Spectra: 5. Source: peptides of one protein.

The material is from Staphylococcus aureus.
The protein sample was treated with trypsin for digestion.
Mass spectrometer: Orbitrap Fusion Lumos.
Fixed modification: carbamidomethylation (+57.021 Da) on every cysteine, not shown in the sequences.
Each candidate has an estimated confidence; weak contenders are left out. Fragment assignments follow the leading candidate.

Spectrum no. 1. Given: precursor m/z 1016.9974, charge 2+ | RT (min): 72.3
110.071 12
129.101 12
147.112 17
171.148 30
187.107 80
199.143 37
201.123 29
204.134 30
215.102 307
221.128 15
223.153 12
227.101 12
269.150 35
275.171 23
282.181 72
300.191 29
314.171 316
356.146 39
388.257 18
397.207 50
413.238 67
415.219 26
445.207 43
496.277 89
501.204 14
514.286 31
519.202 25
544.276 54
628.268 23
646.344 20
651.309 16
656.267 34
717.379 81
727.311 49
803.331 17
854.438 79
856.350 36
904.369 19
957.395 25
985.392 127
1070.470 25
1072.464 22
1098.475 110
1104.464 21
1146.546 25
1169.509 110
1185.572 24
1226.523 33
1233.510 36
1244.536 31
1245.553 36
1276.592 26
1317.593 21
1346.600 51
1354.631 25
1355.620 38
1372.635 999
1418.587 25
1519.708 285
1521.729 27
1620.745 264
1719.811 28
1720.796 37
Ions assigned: 110.07: imm. H, 129.10: y1-H2O, 147.11: y1, 171.15: internal VV-CO, 187.11: a2, 199.14: internal VV, 201.12: internal VT, 204.13: y2, 215.10: b2, 227.10: internal PE, 275.17: y3, 282.18: internal VVT-H2O, 300.19: internal VVT, 314.17: b3, 356.15: internal PEE, 388.26: y4, 413.24: b4, 496.28: b5-H2O, 514.29: b5, 646.34: y6, 656.27: internal PEEYH, 717.38: y7, 854.44: y8, 1146.55: y10, 1354.63: y12-H2O, 1355.62: y12-NH3, 1372.64: y12, 1519.71: y13, 1620.75: y14, 1719.81: y15
Likeliest peptide: DVVVTFPEEYHAEELAGK (99%)

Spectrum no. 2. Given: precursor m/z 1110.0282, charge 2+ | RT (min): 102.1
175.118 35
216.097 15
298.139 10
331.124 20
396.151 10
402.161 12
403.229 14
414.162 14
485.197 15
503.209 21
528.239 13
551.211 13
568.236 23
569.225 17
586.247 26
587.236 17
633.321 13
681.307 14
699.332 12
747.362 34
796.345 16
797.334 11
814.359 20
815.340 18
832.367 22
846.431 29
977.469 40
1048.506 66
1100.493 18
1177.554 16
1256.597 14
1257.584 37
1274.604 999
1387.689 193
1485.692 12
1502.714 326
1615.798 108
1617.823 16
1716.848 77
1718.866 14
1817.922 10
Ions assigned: 175.12: y1, 216.10: internal NT, 298.14: internal PEA, 331.12: internal TDN, 402.16: b4, 403.23: y3, 485.20: b5-H2O, 503.21: b5, 586.25: b6-H2O, 587.24: b6-NH3, 633.32: y5, 699.33: b7-H2O, 747.36: y6, 814.36: b8-H2O, 815.34: b8-NH3, 832.37: b8, 846.43: y7, 977.47: y8, 1048.51: y9, 1177.55: y10, 1256.60: y11-H2O, 1257.58: y11-NH3, 1274.60: y11, 1387.69: y12, 1485.69: y13-NH3, 1502.71: y13, 1615.80: y14, 1716.85: y15
Likeliest peptide: ATDNTTIDIPEAMVNTELDR (99%)

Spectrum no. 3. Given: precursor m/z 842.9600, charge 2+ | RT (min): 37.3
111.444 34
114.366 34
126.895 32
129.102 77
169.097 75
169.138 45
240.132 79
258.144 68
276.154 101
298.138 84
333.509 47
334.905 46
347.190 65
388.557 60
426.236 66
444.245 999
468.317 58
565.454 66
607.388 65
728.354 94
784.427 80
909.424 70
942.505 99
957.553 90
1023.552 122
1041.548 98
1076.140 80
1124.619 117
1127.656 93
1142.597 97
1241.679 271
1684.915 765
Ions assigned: 129.10: y1-H2O, 169.10: internal PA, 240.13: b2-H2O, 258.14: b2, 276.15: y2, 298.14: b3-NH3, 347.19: y3, 426.24: y4-H2O, 444.25: y4, 728.35: b7, 942.51: b9, 957.55: y9, 1023.55: b10-H2O, 1041.55: b10, 1127.66: y11, 1142.60: b11, 1241.68: b12, 1684.92: precursor
Likeliest peptide: KEGNEGLLTVTVPAEK (99%)

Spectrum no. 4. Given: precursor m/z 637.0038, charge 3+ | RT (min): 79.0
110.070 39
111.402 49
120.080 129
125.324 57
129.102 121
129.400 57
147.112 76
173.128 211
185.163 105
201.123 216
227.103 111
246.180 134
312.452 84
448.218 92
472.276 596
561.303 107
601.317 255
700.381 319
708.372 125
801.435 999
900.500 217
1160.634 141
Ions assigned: 120.08: imm. F, 129.10: y1-H2O, 147.11: y1, 173.13: internal TV-CO, 201.12: internal TV, 227.10: internal EP, 246.18: y2, 448.22: b4, 472.28: y4, 561.30: b5, 601.32: y5, 700.38: y6, 708.37: b6, 801.44: y7, 900.50: y8
Likeliest peptide: GKDFIFEATVTVEPEVK (99%)

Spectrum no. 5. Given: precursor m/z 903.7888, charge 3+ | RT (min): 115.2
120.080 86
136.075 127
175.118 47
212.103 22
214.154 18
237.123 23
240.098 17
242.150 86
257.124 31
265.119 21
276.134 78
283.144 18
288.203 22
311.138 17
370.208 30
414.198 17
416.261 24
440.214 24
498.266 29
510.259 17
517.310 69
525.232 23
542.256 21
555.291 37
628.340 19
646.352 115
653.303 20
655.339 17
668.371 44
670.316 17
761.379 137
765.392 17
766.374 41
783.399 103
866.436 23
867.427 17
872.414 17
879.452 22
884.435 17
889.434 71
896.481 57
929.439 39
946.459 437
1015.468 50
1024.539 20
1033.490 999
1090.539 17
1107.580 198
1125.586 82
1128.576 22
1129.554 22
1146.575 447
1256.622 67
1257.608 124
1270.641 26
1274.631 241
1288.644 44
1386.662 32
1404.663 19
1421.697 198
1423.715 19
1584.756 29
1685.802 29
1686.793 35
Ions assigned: 120.08: imm. F, 136.08: imm. Y, 175.12: y1, 214.15: a2, 237.12: internal TY-CO, 242.15: b2, 257.12: internal QQ, 265.12: internal TY, 276.13: internal FQ, 283.14: internal YF-CO, 288.20: y2, 311.14: internal YF, 370.21: b3, 414.20: internal QGLD, 416.26: y3, 498.27: b4, 517.31: y4, 555.29: b5, 628.34: y5-H2O, 646.35: y5, 668.37: b6, 761.38: y6, 765.39: b7-H2O, 766.37: b7-NH3, 783.40: b7, 872.41: y7-NH3, 879.45: b8-NH3, 889.43: y7, 896.48: b8, 929.44: y8-NH3, 946.46: y8, 1024.54: b9, 1033.49: y9, 1107.58: b10-H2O, 1125.59: b10, 1129.55: y10-NH3, 1146.58: y10, 1256.62: y11-H2O, 1257.61: y11-NH3, 1270.64: b11-H2O, 1274.63: y11, 1288.64: b11, 1404.66: y12-NH3, 1421.70: y12, 1584.76: y13, 1685.80: y14, 1686.79: y14 isotope
Likeliest peptide: IQQQGLDLQTYFQISGQDETQLR (99%)

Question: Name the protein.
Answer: Trigger factor (tig, P66934).

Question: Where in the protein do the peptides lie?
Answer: KEGNEGLLTVTVPAEK (8-23), GKDFIFEATVTVEPEVK (101-117), DVVVTFPEEYHAEELAGK (214-231), ATDNTTIDIPEAMVNTELDR (296-315), IQQQGLDLQTYFQISGQDETQLR (324-346).

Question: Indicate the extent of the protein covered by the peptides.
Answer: 94 of 433 amino acid residues (22%).